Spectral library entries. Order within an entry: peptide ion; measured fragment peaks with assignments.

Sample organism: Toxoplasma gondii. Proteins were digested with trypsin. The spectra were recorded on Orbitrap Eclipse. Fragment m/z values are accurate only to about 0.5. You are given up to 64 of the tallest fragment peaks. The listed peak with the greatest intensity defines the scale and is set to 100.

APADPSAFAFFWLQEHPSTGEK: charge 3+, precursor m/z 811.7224
120.07 = 81 "immonium F"; 141.13 = 54 "a2"; 159.08 = 42 "immonium W"; 169.16 = 61 "b2"
185.13 = 55; 256.10 = 63; 272.17 = 32; 284.21 = 59
355.20 = 74 "b4"; 393.22 = 46; 424.17 = 27; 445.81 = 27
456.30 = 26; 474.27 = 28; 506.47 = 27; 547.37 = 28
593.35 = 32; 600.34 = 26 "y6-H2O"; 601.37 = 27 "y6-NH3"; 618.38 = 100 "y6"
619.40 = 54; 620.37 = 33; 621.54 = 28; 656.17 = 27
670.47 = 31; 671.39 = 26; 686.09 = 28; 691.33 = 34
697.47 = 27; 711.32 = 41 "b13²⁺"; 730.69 = 32; 732.79 = 29
740.19 = 41; 755.55 = 41 "y7"; 768.47 = 33; 769.73 = 31
781.40 = 31; 788.14 = 34 "y21³⁺"; 794.39 = 28 "y13-H2O²⁺"; 803.26 = 32
805.13 = 30; 808.73 = 33; 884.51 = 35 "y8"; 913.14 = 30
914.35 = 28; 948.40 = 31; 975.57 = 39 "b10"; 995.59 = 40
996.59 = 27; 1012.58 = 71 "y9"; 1013.67 = 72; 1024.64 = 26
1032.39 = 36; 1040.23 = 93 "y18²⁺"; 1041.07 = 60; 1079.28 = 31
1097.55 = 28 "y19²⁺"; 1107.56 = 31; 1113.67 = 48; 1114.68 = 27
1125.61 = 34 "y10"; 1311.85 = 30 "y11"; 1312.81 = 26 "y11+i"; 1458.78 = 32 "y12"
Conf.: firm, 99%

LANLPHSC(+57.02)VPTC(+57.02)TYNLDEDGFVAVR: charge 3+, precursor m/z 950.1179
129.09 = 25; 136.08 = 34 "immonium Y"; 147.13 = 31; 175.12 = 34 "y1"
246.26 = 25; 261.16 = 23; 299.23 = 30 "b3"; 317.26 = 24
341.16 = 62; 345.26 = 23 "y3"; 454.28 = 49; 517.34 = 34
547.73 = 22; 583.32 = 26; 646.26 = 28; 648.42 = 54 "y6"
649.48 = 23 "y6+i"; 657.56 = 25; 659.04 = 45; 671.95 = 35
712.53 = 29; 714.44 = 28; 717.53 = 33 "b13-H2O²⁺"; 723.58 = 22
727.58 = 29; 763.45 = 37 "y7"; 779.73 = 22; 827.42 = 31
845.55 = 28; 858.53 = 26; 873.54 = 23; 888.55 = 28
892.54 = 50 "y8"; 893.61 = 40; 898.06 = 22; 901.53 = 27
918.21 = 23; 926.43 = 28; 929.42 = 31 "y16²⁺"; 932.75 = 32
941.35 = 77; 942.14 = 41; 965.57 = 23; 973.69 = 29
989.67 = 27; 992.60 = 76 "b9"; 993.65 = 59 "b9+i"; 1007.64 = 100 "y9"
1008.61 = 46 "y9+i"; 1028.01 = 23; 1041.73 = 26; 1072.70 = 24 "b10-NH3"
1120.65 = 52 "y10"; 1121.66 = 39 "y10+i"; 1159.70 = 22; 1187.76 = 34
1190.80 = 22 "b11"; 1234.75 = 47 "y11"; 1235.77 = 43 "y11+i"; 1316.82 = 32
1317.89 = 33; 1382.82 = 27; 1445.83 = 35; 1446.93 = 26
Conf.: firm, 99%

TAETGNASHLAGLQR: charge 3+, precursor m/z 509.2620
101.03 = 5; 102.04 = 4; 110.03 = 13 "immonium H"; 145.16 = 44 "a2"
155.09 = 5 "b2-H2O"; 166.08 = 14; 173.07 = 26 "b2"; 175.13 = 12 "y1"
199.15 = 32; 201.17 = 4; 223.15 = 12; 227.18 = 27
234.14 = 15; 242.15 = 5; 251.15 = 35; 384.72 = 13
397.76 = 10 "y7²⁺"; 432.11 = 4; 441.27 = 7 "y8²⁺"; 453.32 = 8
473.30 = 13 "y4"; 477.05 = 10 "y9²⁺"; 478.05 = 5; 489.28 = 4
500.61 = 5; 524.34 = 8; 525.38 = 6; 533.65 = 6
534.32 = 6; 544.31 = 24 "y5"; 545.48 = 7 "y5+i"; 553.85 = 6
558.97 = 6; 562.53 = 21 "y11²⁺"; 567.49 = 4; 569.35 = 4
603.70 = 5; 605.36 = 9; 613.02 = 27 "y12²⁺"; 613.92 = 7
618.61 = 5; 657.53 = 18 "y6"; 658.48 = 9 "y6+i"; 659.58 = 10
660.31 = 7; 668.67 = 16; 669.52 = 6; 671.47 = 4
677.53 = 12 "y13²⁺"; 692.37 = 32; 693.39 = 8; 713.04 = 8 "y14²⁺"
751.58 = 6; 768.53 = 100; 769.55 = 6; 774.48 = 4
791.44 = 43; 792.46 = 15; 794.57 = 17 "y7"; 795.62 = 8 "y7+i"
881.58 = 13 "y8"; 882.61 = 7 "y8+i"; 904.46 = 6; 952.62 = 4 "y9"
Conf.: firm, 99%

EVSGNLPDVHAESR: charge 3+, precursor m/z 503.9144
129.04 = 55; 147.06 = 14; 169.08 = 14; 171.13 = 16
183.15 = 39; 201.08 = 32 "a2"; 213.05 = 18; 226.14 = 23
232.20 = 15; 244.18 = 74 "y2-H2O or b5²⁺"; 257.21 = 17; 259.09 = 26
291.68 = 16; 309.11 = 14; 327.21 = 14; 339.93 = 19
349.63 = 23 "b7²⁺ or y6²⁺"; 354.50 = 18; 379.94 = 21; 384.99 = 17
388.88 = 19; 398.84 = 15; 422.20 = 19; 433.38 = 15
439.37 = 14; 442.36 = 63; 443.20 = 15; 455.98 = 100 "y8²⁺"
457.08 = 20; 462.18 = 36 "y4"; 468.91 = 21; 483.68 = 15
486.88 = 25; 494.52 = 22; 497.35 = 26; 498.33 = 14
510.25 = 14; 512.32 = 25 "y9²⁺"; 527.32 = 76; 557.37 = 23
560.43 = 17 "b11²⁺ or y10-H2O²⁺"; 584.32 = 19; 599.31 = 25 "y5"; 600.30 = 19
610.33 = 22; 614.10 = 15; 623.43 = 15; 628.41 = 33
640.54 = 20; 641.47 = 36 "y12²⁺"; 668.50 = 22 "b13²⁺"; 685.49 = 33
696.41 = 14; 698.43 = 19 "y6"; 776.44 = 15; 786.52 = 26
793.46 = 22; 796.57 = 28; 813.45 = 20 "y7"; 865.70 = 28
883.61 = 42; 884.67 = 14; 910.44 = 58 "y8"; 911.49 = 36
Conf.: firm, 99%

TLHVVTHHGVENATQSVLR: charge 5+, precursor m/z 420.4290
109.99 = 14 "immonium H"; 120.06 = 14; 129.11 = 17; 130.09 = 9
143.12 = 8; 147.14 = 9; 158.05 = 7 "y1-NH3"; 159.13 = 6
173.18 = 11; 175.13 = 22 "y1"; 187.16 = 8 "a2"; 196.17 = 6
197.15 = 26 "b2-H2O"; 201.10 = 6; 214.16 = 18; 224.23 = 6
226.13 = 15 "b4²⁺"; 242.21 = 7; 244.16 = 100; 272.22 = 9
288.18 = 12 "y2"; 292.77 = 8; 300.71 = 7; 308.39 = 9
321.63 = 6; 326.16 = 12 "b6²⁺"; 343.11 = 6; 352.20 = 15 "b3"
358.10 = 7; 379.20 = 15; 380.39 = 7; 385.02 = 7
387.29 = 9 "y3"; 399.63 = 9; 400.29 = 44; 403.28 = 9
412.31 = 73; 425.47 = 12; 430.68 = 13; 451.43 = 7 "b4"
474.28 = 18 "y4"; 475.37 = 7 "y4+i"; 476.29 = 6; 481.28 = 21
482.26 = 13; 491.52 = 9; 492.32 = 7; 499.17 = 34
500.56 = 6; 542.46 = 7; 552.39 = 8; 556.12 = 18
574.36 = 9; 577.26 = 13; 580.39 = 32; 584.35 = 8 "y5-H2O"
585.37 = 8 "y5-NH3"; 600.41 = 31; 602.45 = 7 "y5"; 605.69 = 7
606.54 = 9; 662.81 = 17 "b12²⁺"; 663.72 = 8; 713.49 = 8
Conf.: firm, 99%